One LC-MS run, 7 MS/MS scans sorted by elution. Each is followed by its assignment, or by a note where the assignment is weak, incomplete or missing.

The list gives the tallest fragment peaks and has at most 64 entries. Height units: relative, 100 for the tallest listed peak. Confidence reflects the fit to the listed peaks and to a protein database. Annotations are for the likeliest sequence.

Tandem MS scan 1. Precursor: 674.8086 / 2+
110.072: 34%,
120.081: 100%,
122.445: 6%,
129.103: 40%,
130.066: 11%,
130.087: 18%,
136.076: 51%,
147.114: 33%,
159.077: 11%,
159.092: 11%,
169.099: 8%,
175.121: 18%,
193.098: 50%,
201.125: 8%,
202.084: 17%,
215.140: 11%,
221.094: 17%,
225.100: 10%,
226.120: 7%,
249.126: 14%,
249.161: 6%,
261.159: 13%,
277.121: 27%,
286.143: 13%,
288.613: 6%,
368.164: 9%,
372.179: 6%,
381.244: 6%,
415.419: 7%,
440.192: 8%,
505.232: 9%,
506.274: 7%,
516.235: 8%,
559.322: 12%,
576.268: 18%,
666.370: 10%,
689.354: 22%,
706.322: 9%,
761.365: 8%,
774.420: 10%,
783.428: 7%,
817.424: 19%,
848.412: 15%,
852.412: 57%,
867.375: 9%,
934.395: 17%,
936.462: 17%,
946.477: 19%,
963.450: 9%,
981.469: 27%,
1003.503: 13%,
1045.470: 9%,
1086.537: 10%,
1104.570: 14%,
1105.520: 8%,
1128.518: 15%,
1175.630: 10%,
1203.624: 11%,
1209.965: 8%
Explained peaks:
147.11,y1
261.16,y2
576.27,y4
689.35,y5
852.41,y6
981.47,y7
1128.52,y8
221.09,b2
368.16,b3
129.10,y1-H2O
130.09,y1-NH3
963.45,y7-H2O
193.10,a2
249.13,internal FE-CO
277.12,internal FE
120.08,imm(F)
136.08,imm(Y)
Best hit: GYFEYIE(+57.02)ENK
Confidence: outside chance
Alternatives: GYFEYIEE(+57.02)NK - outside chance

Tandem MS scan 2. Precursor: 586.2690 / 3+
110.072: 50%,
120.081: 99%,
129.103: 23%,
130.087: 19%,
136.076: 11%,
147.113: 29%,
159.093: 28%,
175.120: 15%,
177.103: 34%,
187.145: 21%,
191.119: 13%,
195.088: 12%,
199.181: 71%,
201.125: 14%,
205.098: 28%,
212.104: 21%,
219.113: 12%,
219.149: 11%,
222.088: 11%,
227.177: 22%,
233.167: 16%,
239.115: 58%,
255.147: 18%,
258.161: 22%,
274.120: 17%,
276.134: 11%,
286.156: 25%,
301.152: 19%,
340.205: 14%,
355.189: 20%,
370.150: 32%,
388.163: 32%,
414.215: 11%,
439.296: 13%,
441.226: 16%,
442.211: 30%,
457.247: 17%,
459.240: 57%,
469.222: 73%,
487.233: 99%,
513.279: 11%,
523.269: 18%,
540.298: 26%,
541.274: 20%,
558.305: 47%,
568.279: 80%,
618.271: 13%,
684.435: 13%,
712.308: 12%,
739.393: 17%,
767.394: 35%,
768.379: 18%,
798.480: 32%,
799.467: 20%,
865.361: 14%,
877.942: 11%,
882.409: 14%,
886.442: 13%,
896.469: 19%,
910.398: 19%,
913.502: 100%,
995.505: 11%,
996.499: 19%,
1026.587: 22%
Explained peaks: no ion series assigned
Best hit: not identified

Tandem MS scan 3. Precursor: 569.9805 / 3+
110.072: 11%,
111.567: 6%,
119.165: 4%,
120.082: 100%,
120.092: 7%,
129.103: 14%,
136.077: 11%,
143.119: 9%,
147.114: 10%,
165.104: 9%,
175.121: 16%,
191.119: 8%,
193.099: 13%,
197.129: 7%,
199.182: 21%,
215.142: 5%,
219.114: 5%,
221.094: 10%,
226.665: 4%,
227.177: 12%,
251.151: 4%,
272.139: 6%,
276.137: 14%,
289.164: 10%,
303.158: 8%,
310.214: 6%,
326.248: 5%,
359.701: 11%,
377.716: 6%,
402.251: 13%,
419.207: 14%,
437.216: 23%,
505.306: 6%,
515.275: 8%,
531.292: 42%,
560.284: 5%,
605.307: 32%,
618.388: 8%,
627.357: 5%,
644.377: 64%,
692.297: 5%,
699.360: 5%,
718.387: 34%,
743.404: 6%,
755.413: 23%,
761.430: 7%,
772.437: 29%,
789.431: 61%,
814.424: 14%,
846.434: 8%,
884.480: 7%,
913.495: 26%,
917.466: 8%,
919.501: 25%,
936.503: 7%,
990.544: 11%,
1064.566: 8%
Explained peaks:
175.12,y1
289.16,y2
402.25,y3
531.29,y4
644.38,y5
772.44,y6
919.50,y7
990.54,y8
251.15,b2
437.22,b3
219.11,b3^2
605.31,b5
303.16,b5^2
718.39,b6
359.70,b6^2
789.43,b7
936.50,b8
1064.57,b9
272.14,y2-NH3
627.36,y5-NH3
755.41,y6-NH3
377.72,y6-H2O^2
419.21,b3-H2O
276.14,internal FQ
110.07,imm(H)
120.08,imm(F)
Best hit: HLE(+57.02)PALAFQLELNR
Confidence: favoured
Alternatives: H(+57.02)LEPALAFQLELNR - outside chance

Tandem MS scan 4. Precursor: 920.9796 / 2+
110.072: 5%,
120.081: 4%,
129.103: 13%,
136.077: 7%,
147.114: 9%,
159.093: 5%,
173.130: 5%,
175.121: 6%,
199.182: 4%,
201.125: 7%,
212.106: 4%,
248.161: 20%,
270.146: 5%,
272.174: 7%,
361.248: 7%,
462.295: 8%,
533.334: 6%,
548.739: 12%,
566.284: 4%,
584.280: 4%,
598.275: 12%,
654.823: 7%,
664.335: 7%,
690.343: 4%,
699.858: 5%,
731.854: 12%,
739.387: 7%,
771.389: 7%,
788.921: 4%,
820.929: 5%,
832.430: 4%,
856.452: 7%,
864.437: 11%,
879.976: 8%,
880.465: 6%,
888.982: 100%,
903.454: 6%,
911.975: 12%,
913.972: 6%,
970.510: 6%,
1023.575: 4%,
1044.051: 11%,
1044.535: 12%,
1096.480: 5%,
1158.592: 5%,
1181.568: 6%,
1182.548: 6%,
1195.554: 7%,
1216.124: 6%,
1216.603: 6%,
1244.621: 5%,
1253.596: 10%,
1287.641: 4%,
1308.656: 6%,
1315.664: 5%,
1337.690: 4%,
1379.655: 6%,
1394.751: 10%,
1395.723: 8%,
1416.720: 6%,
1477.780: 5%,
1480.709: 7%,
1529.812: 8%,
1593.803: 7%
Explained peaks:
147.11,y1
248.16,y2
361.25,y3
462.30,y4
533.33,y5
1337.69,y13
1394.75,y14
771.39,y15^2
820.93,y16^2
864.44,y17^2
201.13,b2
1096.48,b11
1195.55,b12
1308.66,b13
1379.66,b14
1480.71,b15
1593.80,b16
129.10,y1-H2O
1477.78,y15-CH4SO
739.39,y15-CH4SO^2
788.92,y16-CH4SO^2
1315.66,b14-CH4SO
1416.72,b15-CH4SO
1529.81,b16-CH4SO
173.13,a2
888.98,parent-CH4SO^2
911.98,parent-H2O^2
Best hit: ISVM(+15.99)GGEQAANVLATITK with a sodium ion in place of a proton (+21.982 Da); the site is not settled
Confidence: probable

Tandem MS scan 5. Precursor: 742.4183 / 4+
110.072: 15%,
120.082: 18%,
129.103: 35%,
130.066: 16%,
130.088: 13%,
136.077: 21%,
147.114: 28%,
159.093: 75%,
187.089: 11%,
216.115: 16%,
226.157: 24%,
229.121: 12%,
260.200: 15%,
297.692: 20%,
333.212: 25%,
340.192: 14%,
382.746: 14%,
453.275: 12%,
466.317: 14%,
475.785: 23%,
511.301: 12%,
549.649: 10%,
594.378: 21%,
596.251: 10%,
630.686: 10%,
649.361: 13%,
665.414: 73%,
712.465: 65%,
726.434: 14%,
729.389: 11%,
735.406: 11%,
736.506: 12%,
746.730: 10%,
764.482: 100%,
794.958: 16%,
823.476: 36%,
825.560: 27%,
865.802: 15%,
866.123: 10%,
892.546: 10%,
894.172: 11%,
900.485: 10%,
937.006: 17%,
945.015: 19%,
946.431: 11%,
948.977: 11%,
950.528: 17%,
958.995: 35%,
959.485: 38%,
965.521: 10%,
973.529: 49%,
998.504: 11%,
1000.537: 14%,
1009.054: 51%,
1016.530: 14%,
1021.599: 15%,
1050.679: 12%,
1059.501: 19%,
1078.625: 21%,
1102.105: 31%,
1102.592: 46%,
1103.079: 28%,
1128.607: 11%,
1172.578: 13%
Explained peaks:
147.11,y1
260.20,y2
712.47,y6
825.56,y7
726.43,y13^2
823.48,y14^2
945.02,y16^2
973.53,y17^2
649.36,y17^3
1009.05,y18^2
1102.11,y19^2
466.32,b4
594.38,b5
297.69,b5^2
665.41,b6
333.21,b6^2
764.48,b7
382.75,b7^2
475.79,b8^2
1021.60,b9
511.30,b9^2
1078.63,b10
959.00,b17^2
129.10,y1-H2O
130.09,y1-NH3
1000.54,y18-NH3^2
998.50,b18-H2O^2
226.16,internal PK
340.19,internal LPE
453.28,internal LPEL
110.07,imm(H)
159.09,imm(W)
Best hit: RIPVQAVWAGWGH(+57.02)ASENPKLPELLLK
Confidence: uncertain

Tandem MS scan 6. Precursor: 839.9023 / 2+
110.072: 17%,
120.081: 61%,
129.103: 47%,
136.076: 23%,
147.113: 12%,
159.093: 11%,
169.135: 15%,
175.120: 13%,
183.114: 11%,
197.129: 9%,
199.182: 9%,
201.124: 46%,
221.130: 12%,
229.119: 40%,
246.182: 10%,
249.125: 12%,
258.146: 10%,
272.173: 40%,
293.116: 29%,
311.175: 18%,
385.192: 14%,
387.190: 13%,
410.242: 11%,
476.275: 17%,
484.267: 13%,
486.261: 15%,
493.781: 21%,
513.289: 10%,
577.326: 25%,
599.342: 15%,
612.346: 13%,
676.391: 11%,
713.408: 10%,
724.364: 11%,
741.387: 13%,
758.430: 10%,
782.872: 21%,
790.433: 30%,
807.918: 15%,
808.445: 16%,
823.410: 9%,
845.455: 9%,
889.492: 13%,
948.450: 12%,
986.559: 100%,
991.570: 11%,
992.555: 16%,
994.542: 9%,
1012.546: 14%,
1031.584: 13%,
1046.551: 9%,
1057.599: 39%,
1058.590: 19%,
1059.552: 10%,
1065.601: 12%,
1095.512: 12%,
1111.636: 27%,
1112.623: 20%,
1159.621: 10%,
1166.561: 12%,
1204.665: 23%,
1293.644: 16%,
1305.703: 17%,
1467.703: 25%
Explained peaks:
175.12,y1
272.17,y2
948.45,y7
1095.51,y8
1166.56,y9
1467.70,y12
782.87,y13^2
120.08,imm(F)
Best hit: NPPGFAFVE(+57.02)FEDPR
Confidence: outside chance
Alternatives: NPPGFAFVEFE(+57.02)DPR - outside chance; NPPGFAFVEFED(+57.02)PR - outside chance

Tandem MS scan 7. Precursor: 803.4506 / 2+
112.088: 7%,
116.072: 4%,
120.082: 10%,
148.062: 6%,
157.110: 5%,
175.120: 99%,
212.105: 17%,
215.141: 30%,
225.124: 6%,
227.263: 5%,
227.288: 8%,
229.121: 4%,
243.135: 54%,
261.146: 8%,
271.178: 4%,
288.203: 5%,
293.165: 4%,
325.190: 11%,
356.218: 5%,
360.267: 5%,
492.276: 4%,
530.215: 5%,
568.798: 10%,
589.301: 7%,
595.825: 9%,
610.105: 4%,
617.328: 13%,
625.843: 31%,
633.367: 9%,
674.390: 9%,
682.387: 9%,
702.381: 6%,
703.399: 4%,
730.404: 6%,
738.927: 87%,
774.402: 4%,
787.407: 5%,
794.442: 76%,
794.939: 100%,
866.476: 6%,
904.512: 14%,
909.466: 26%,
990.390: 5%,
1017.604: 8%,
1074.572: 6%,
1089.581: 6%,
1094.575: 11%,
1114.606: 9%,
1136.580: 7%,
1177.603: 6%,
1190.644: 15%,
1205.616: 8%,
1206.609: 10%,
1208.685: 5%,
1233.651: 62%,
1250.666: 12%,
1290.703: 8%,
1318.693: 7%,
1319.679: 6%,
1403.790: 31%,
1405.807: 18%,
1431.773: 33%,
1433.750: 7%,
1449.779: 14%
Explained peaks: no ion series assigned
Best hit: not identified

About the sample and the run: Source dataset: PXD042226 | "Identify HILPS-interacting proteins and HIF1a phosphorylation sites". Material from Homo sapiens was analysed. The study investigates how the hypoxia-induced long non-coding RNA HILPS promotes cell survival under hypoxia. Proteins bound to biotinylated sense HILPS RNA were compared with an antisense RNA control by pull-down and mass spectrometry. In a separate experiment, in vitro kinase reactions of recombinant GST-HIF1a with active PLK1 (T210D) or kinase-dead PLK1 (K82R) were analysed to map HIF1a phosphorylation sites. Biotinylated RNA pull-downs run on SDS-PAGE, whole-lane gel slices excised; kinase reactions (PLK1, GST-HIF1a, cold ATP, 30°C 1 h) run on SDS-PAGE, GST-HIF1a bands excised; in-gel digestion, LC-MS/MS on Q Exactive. Experimental condition: material: RNA pull-down eluate; treatment: bait: biotinylated sense HILPS RNA. Cleavage enzyme: trypsin. Instrument and fragmentation method: Q Exactive, HCD.